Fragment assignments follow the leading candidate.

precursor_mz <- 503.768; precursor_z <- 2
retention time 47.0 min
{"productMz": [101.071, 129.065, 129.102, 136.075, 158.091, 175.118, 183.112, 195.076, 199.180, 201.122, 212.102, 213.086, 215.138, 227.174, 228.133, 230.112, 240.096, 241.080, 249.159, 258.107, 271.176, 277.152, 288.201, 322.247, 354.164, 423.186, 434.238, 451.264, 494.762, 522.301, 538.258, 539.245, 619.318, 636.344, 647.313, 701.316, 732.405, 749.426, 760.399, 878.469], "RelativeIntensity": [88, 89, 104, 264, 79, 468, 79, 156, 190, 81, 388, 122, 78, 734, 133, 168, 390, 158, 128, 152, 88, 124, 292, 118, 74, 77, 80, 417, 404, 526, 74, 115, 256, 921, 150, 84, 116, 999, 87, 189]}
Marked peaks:
101.07	a(1)
136.08	imm. Y
158.09	y(1)-NH3
175.12	y(1)
228.13	int. LN
230.11	a(2)
240.10	b(2)-H2O
241.08	b(2)-NH3
249.16	int. YL-CO
258.11	b(2)
271.18	y(2)-NH3
277.15	int. YL
288.20	y(2)
354.16	b(3)-NH3
434.24	y(3)-NH3
451.26	y(3)
494.76	parent-H2O^2
522.30	y(4)
538.26	b(5)-H2O
539.25	b(5)-NH3
619.32	y(5)-NH3
636.34	y(5)
701.32	b(6)-H2O
732.41	y(6)-NH3
749.43	y(6)
878.47	y(7)
Best hit: QELNAYLR
Probability: 0.99
Chemical formula: C44H71N13O14
Bond coverage: 7 of 7
Protein match: Glyceraldehyde 3-phosphate dehydrogenase (VC_A0843, Q9KLA3)
Location: 422-429
Species: Vibrio cholerae
Neutral mass: 1005.521 Da

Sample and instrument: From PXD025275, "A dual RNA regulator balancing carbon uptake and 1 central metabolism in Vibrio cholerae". Material from Vibrio cholerae O1 biovar El Tor str. N16961 was analysed. Sample details: material: cell lysate immunoprecipitate; genotype: wild type with SPA-tagged vcdP over-expression plasmid; treatment: anti-FLAG pull-down; medium: LB; time: mid-log phase. Proteins were cut into peptides with trypsin. Fragmentation: HCD; instrument: Q Exactive Plus.